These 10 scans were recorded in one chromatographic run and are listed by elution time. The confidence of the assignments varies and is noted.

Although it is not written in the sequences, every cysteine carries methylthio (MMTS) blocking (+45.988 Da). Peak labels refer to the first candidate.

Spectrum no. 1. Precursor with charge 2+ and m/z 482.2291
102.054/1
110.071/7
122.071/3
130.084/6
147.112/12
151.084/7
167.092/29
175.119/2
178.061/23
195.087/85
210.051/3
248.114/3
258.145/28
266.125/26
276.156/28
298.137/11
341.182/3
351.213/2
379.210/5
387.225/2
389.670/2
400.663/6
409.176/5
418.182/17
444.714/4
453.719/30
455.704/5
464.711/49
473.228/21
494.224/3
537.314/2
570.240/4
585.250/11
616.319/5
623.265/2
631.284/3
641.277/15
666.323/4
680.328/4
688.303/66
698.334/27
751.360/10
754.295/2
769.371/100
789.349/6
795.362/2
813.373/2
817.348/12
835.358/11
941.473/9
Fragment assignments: y1 147.112, y2 276.156, y5 585.250, y6 698.334, y7 769.371, y8++ 453.719, b2 195.087, b3 266.125, b4 379.210, b7 688.303, b8 817.348, b8++ 409.176, y1-NH3 130.084, y2-H2O 258.145, y6-H2O 680.328, y7-H2O 751.360, y8-H2O++ 444.714, b3-H2O 248.114, a2 167.092, a4 351.213, a8 789.349, p-H2O++ 473.228, imm E 102.054, imm H 110.071
Plausible peptides: {"GHALTADEK with a sodium ion in place of a proton (+21.982 Da); the site is not settled": "probable, 90%"}
Neutral mass: 962.444 Da

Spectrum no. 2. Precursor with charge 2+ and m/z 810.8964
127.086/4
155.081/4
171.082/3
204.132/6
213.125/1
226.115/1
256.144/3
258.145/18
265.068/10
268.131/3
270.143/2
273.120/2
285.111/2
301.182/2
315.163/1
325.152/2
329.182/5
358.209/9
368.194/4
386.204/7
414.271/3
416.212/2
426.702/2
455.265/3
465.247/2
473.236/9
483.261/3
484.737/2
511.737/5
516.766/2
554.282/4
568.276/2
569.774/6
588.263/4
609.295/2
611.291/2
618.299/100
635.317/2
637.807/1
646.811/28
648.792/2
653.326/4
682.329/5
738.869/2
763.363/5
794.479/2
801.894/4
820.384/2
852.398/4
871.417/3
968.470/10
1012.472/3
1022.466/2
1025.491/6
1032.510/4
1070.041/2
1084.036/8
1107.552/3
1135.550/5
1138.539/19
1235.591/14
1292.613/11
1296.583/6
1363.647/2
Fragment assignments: y2 204.132, y4 416.212, y5 473.236, y6 588.263, y9 871.417, y10 968.470, y10++ 484.737, y11 1025.491, y12 1138.539, y12++ 569.774, y13 1235.591, y13++ 618.299, y14 1292.613, y14++ 646.811, y15 1363.647, y15++ 682.329, y16++ 738.869, b3 258.145, b4 329.182, b5 386.204, b6 483.261, b8 653.326, y13-H2O++ 609.295, y14-H2O++ 637.807, b5-H2O 368.194, b6-H2O 465.247, b8-H2O 635.317, a5 358.209, a6 455.265, p-H2O++ 801.894, GP-CO internal 127.086, GP internal 155.081, GPP(+15.99) internal 268.131, GPP(+15.99)G internal 325.152
Plausible peptides: {"SGLAGPP(+15.99)GPP(+15.99)GLDGPDGK": "favoured, 75%"}
Neutral mass: 1619.778 Da

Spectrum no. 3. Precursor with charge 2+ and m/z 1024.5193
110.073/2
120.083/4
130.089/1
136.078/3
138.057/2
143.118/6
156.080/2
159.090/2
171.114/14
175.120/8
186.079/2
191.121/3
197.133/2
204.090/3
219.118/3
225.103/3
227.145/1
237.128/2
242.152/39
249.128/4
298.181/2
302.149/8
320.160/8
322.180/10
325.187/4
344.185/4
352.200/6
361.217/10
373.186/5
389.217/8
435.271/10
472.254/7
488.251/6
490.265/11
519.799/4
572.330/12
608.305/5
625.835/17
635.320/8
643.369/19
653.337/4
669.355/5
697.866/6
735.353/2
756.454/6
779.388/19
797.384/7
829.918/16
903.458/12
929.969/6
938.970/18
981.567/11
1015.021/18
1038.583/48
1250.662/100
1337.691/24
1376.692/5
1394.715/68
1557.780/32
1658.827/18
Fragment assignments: y1 175.120, y3 435.271, y4 572.330, y5 643.369, y6 756.454, y8 981.567, y9 1038.583, y9++ 519.799, y11 1250.662, y11++ 625.835, y12 1337.691, y12++ 669.355, y13 1394.715, y13++ 697.866, y14 1557.780, y14++ 779.388, y15 1658.827, y15++ 829.918, y16++ 903.458, y17++ 938.970, b2 171.114, b3 242.152, b4 389.217, b5 490.265, b6 653.337, b8 797.384, y13-H2O 1376.692, y17-H2O++ 929.969, b5-H2O 472.254, b6-H2O 635.320, a2 143.118, p-H2O++ 1015.021, AFT-H2O internal 302.149, AFT internal 320.160, PDGPQI internal 608.305, imm H 110.073, imm F 120.083, imm Y 136.078
Plausible peptides: {"AVAFTYGSPDGPQIAHLFR with an M+1 precursor": "probable, 90%"}
Calculated mass: 2046.0323 Da; Cleavages seen: 14 of 18; Neutral mass: 2047.024 Da (M+1 peak)

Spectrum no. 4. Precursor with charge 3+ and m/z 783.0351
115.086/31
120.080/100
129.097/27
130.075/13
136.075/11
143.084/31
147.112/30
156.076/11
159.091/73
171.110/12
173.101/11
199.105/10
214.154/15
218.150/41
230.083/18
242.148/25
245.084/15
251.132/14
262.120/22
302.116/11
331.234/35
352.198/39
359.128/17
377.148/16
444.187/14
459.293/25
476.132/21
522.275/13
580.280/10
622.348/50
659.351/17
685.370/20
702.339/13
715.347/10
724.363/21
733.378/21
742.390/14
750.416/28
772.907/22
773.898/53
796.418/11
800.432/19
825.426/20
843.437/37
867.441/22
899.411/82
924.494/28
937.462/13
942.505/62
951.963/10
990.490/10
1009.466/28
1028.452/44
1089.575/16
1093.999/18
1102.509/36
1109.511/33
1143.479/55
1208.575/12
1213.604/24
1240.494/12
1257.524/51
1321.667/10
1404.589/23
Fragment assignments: y1 147.112, y2 218.150, y3 331.234, y4 459.293, y5 622.348, y6 750.416, y7 899.411, y8 1028.452, y9 1143.479, y10 1257.524, y11 1404.589, y16++ 951.963, y17++ 1009.466, y18++ 1102.509, b2 143.084, b4 444.187, b6 685.370, b7 742.390, b8 843.437, b9 942.505, b10 1089.575, y10-NH3 1240.494, y18-NH3++ 1093.999, b8-H2O 825.426, b9-H2O 924.494, b13-H2O++ 715.347, a2 115.086, QL-CO internal 214.154, QL internal 242.148, FN internal 262.120, FND internal 377.148, imm F 120.080, imm Y 136.075, imm W 159.091
Plausible peptides: {"AAWDKLGTVFNDECQYQLAK with an M+1 precursor": "secure, 99%"}
Calculated mass: 2345.0820 Da; Cleavages seen: 17 of 19; Neutral mass: 2346.083 Da (M+1 peak)

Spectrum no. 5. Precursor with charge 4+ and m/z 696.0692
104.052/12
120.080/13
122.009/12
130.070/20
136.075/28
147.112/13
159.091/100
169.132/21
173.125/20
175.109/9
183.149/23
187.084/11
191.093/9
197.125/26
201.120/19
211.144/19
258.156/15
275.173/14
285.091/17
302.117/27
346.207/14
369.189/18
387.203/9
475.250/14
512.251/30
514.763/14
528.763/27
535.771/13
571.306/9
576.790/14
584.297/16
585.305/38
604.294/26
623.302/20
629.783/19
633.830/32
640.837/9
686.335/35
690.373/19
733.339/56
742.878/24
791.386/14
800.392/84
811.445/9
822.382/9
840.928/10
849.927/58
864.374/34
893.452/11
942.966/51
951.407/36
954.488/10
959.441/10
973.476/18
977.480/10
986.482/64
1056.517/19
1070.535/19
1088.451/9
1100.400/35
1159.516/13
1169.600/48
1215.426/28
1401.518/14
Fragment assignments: y1 147.112, y2 275.173, y3 346.207, y4 475.250, y5 604.294, y6 733.339, y7 864.374, y8 951.407, y9 1100.400, y10 1215.426, y11 1401.518, b2 197.125, b8 893.452, b9 1056.517, b9++ 528.763, b10 1169.600, b10++ 585.305, b11++ 633.830, b12++ 690.373, b14++ 840.928, b10-NH3++ 576.790, a2 169.132, LP-CO internal 183.149, LP internal 211.144, PIWD internal 512.251, imm M 104.052, imm Y 136.075, imm W 159.091
Plausible peptides: {"VPPKPENMYLPIWDCSMEEEAQK with an M+1 precursor": "secure, 99%"}
Calculated mass: 2779.2366 Da; Cleavages seen: 16 of 22; Neutral mass: 2780.248 Da (M+1 peak)

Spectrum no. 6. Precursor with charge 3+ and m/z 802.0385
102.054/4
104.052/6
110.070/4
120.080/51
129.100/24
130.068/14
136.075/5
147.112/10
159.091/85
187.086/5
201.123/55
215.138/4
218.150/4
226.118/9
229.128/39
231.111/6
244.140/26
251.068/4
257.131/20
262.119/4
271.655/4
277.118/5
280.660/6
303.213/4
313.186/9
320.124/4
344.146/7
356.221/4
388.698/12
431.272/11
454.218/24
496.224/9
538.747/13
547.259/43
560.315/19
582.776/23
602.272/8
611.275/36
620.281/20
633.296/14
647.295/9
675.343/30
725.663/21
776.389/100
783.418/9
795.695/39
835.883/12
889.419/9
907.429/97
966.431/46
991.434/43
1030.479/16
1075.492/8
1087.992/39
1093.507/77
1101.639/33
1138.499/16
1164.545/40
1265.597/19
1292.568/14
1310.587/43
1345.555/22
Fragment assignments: y1 147.112, y2 303.213, y3 431.272, y4 560.315, y4++ 280.660, y5 675.343, y6 776.389, y6++ 388.698, y7 907.429, y7++ 454.218, y8 1093.507, y8++ 547.259, y9 1164.545, y9++ 582.776, y10 1265.597, y10++ 633.296, y13++ 835.883, y15++ 966.431, y16++ 1030.479, y17++ 1087.992, y17+++ 725.663, b3 344.146, b8 991.434, b8++ 496.224, b9 1138.499, b10++ 620.281, b11 1310.587, y4-H2O++ 271.655, y7-H2O 889.419, y8-H2O 1075.492, y8-NH3++ 538.747, b10-H2O++ 611.275, b11-H2O 1292.568, a2 201.123, p-H2O+++ 795.695, NF internal 262.119, FE internal 277.118, imm E 102.054, imm M 104.052, imm F 120.080, imm W 159.091
Plausible peptides: {"DIDKNFEEFTAWMTDEQRK with an M+1 precursor": "secure, 99%"}
Calculated mass: 2402.0849 Da; Cleavages seen: 15 of 18; Neutral mass: 2403.094 Da (M+1 peak)

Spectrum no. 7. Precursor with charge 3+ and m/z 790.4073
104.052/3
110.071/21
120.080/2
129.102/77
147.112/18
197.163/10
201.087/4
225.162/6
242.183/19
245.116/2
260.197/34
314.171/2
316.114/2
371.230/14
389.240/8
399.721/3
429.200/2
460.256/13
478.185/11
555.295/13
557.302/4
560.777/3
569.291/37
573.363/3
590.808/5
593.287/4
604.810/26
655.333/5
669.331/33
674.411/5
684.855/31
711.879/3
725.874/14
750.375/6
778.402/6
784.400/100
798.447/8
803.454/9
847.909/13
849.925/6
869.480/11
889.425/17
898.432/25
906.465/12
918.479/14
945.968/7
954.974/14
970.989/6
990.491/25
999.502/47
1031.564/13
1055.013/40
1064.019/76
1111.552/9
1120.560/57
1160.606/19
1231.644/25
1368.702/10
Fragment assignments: y1 147.112, y2 260.197, y3 389.240, y5 573.363, y6 674.411, y7 803.454, y8 918.479, y9 1031.564, y10 1160.606, y11 1231.644, y12 1368.702, y12++ 684.855, y13++ 750.375, y15++ 849.925, y16++ 906.465, y17++ 970.989, y18++ 999.502, y19++ 1064.019, y20++ 1120.560, b3 371.230, b7++ 399.721, b8 869.480, b10++ 569.291, b11++ 604.810, b12++ 669.331, b13++ 725.874, b15++ 847.909, b16++ 898.432, b17++ 954.974, b18++ 990.491, b19++ 1055.013, b20++ 1111.552, y1-H2O 129.102, b2-NH3 225.162, b10-NH3++ 560.777, b16-H2O++ 889.425, b17-H2O++ 945.968, p-NH3+++ 784.400, AE internal 201.087, AEL internal 314.171, EGE internal 316.114, LEGE internal 429.200, imm M 104.052, imm H 110.071
Plausible peptides: {"KLEGELQAMHAELDETLAELK with an M+1 precursor": "secure, 99%"}
Calculated mass: 2367.1992 Da; Cleavages seen: 20 of 20; Neutral mass: 2368.200 Da (M+1 peak)

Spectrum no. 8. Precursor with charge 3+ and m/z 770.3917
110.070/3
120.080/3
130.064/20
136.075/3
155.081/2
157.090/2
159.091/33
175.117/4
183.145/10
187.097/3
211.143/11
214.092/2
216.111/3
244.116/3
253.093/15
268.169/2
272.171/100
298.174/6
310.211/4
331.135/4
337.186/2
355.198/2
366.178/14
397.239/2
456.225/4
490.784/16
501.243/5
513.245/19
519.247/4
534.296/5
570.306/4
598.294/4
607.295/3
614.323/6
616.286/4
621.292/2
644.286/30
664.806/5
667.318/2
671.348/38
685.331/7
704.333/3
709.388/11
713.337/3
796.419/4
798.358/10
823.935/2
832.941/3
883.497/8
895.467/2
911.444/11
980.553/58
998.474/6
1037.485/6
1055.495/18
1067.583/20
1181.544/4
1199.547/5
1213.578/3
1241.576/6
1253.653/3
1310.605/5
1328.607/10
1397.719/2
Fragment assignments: y1 175.117, y2 272.171, y4 501.243, y5 614.323, y6 671.348, y8 883.497, y9 980.553, y9++ 490.784, y10 1067.583, y10++ 534.296, y11 1253.653, y13 1397.719, y16++ 832.941, b2 253.093, b3 366.178, b4 513.245, b5 644.286, b7 798.358, b8 911.444, b8++ 456.225, b9 998.474, b10 1055.495, b11 1241.576, b11++ 621.292, b12 1328.607, b12++ 664.806, b13++ 713.337, y16-H2O++ 823.935, b10-H2O 1037.485, b10-H2O++ 519.247, b12-H2O 1310.605, b13-H2O++ 704.333, a11 1213.578, PG internal 155.081, PL internal 211.143, SPL internal 298.174, PLV internal 310.211, PGLS internal 355.198, PGLSGW internal 598.294, imm H 110.070, imm F 120.080, imm W 159.091
Plausible peptides: {"DHIFMPGLSGWSPLVGINDPR with an M+1 precursor": "secure, 99%"}
Calculated mass: 2307.1470 Da; Cleavages seen: 16 of 20; Neutral mass: 2308.153 Da (M+1 peak)

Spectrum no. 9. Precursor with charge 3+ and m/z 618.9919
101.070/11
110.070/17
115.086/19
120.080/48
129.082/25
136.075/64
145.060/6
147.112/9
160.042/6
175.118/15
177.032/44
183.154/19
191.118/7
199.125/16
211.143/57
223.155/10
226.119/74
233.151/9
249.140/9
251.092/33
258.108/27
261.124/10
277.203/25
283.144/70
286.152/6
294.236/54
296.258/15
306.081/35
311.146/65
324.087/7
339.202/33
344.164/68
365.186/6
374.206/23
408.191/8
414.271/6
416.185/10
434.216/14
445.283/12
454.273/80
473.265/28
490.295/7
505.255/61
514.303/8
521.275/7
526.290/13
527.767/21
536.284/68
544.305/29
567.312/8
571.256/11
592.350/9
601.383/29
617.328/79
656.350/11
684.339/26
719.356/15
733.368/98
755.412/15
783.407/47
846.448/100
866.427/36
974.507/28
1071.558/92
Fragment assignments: y1 175.118, y3 434.216, y4 505.255, y6 733.368, y7 846.448, y8 974.507, y9 1071.558, y9++ 536.284, b4 571.256, b5 684.339, b6 783.407, y2-NH3 286.152, y9-NH3++ 527.767, a2 283.144, a6 755.412, PL internal 211.143, PQ internal 226.119, YP internal 261.124, PQL internal 339.202, YPL internal 374.206, FYP internal 408.191, FYPL internal 521.275, PQLID internal 567.312, imm Q 101.070, imm F 120.080, imm Y 136.075
Plausible peptides: {"YFYPLVPQLIDAMQR with an M+1 precursor": "secure, 99%"}
Calculated mass: 1852.9546 Da; Cleavages seen: 9 of 14; Neutral mass: 1853.954 Da (M+1 peak)

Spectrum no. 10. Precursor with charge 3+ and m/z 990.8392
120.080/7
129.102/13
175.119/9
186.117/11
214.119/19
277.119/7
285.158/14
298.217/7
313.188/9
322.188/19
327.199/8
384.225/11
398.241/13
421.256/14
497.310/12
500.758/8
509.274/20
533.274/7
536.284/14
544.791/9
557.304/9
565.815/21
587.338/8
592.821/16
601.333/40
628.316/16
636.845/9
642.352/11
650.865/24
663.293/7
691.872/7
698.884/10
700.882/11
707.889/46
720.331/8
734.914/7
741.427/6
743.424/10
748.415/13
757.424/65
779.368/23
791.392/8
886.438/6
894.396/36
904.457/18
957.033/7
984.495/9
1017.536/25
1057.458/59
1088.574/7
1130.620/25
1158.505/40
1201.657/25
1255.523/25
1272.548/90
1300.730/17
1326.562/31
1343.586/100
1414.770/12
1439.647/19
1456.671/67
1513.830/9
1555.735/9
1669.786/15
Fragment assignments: y1 175.119, y2 322.188, y3 421.256, y4 536.284, y6 779.368, y7 894.396, y8 1057.458, y9 1158.505, y10 1272.548, y11 1343.586, y12 1456.671, y13 1555.735, y14 1669.786, b2 277.119, b4 533.274, b8 904.457, b9 1017.536, b9++ 509.274, b10 1130.620, b10++ 565.815, b11 1201.657, b11++ 601.333, b12 1300.730, b12++ 650.865, b13 1414.770, b13++ 707.889, b14 1513.830, b14++ 757.424, b18++ 957.033, y10-NH3 1255.523, y11-NH3 1326.562, y11-H2O++ 663.293, y12-NH3 1439.647, y12-NH3++ 720.331, b8-H2O 886.438, b9-NH3++ 500.758, b10-NH3++ 557.304, b11-NH3++ 592.821, b12-NH3++ 642.352, b13-H2O++ 698.884, b14-H2O++ 748.415, p-H2O+++ 984.495, VN internal 214.119, AVN internal 285.158, VNV internal 313.188, AVNV internal 384.225, LAVN internal 398.241, imm F 120.080
Plausible peptides: {"FEKQGNSILLAVNVLANTYDNEDVFR with an M+1 precursor": "secure, 99%"}
Calculated mass: 2968.4931 Da; Cleavages seen: 19 of 25; Neutral mass: 2969.496 Da (M+1 peak)

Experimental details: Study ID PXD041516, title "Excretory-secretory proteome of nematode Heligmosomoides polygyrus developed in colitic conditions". The sample was sourced from Heligmosomoides polygyrus bakeri. Recorded for this sample: material: excretory-secretory products; time: L4 stage (6 days post infection). Digestion was done with trypsin. Spectra from LTQ Orbitrap Elite.